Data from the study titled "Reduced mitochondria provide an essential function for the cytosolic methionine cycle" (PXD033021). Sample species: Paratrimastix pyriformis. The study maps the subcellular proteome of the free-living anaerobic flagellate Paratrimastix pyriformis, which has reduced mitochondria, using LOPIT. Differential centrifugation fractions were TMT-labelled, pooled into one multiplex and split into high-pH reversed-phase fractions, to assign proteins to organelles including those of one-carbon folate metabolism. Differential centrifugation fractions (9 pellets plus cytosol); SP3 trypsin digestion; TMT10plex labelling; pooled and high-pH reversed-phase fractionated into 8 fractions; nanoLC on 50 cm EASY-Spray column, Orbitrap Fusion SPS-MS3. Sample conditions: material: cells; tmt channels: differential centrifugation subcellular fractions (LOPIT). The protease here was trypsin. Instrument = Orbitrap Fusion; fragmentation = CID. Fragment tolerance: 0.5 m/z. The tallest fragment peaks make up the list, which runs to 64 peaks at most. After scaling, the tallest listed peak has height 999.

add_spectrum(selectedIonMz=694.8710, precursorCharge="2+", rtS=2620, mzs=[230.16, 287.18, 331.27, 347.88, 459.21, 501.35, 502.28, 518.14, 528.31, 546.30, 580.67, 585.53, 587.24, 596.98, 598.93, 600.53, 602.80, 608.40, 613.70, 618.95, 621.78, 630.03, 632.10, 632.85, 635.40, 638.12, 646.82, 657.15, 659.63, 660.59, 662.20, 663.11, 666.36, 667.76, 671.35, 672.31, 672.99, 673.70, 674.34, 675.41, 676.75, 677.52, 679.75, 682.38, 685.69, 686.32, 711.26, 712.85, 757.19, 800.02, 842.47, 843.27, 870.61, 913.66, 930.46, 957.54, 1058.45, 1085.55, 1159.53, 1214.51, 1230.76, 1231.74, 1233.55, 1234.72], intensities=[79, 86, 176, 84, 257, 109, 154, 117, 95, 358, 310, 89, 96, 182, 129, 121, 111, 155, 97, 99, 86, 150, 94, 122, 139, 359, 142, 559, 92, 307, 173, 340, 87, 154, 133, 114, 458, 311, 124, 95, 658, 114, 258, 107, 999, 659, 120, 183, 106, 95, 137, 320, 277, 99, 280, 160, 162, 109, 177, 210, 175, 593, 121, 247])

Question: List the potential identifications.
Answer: [+229.1629]-TQSPNISQER (99%)

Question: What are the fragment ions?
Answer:
685.69: precursor-18^2+
546.30: b3
843.27: y7
930.46: y8
870.61: b6
459.21: b2
1214.51: b9
331.27: b1
1058.45: y9
957.54: b7
502.28: y4-17
518.14: a3
1085.55: b8
528.31: b3-18
287.18: y2-17
230.16: b2^2+

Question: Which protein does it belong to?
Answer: Histidine kinase (PAPYR_703, A0ABQ8UZ95), residues 163 to 172.

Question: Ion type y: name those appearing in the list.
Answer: y7, y8 and y9.

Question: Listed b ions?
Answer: b1, b2, b3, b6, b7, b8 and b9.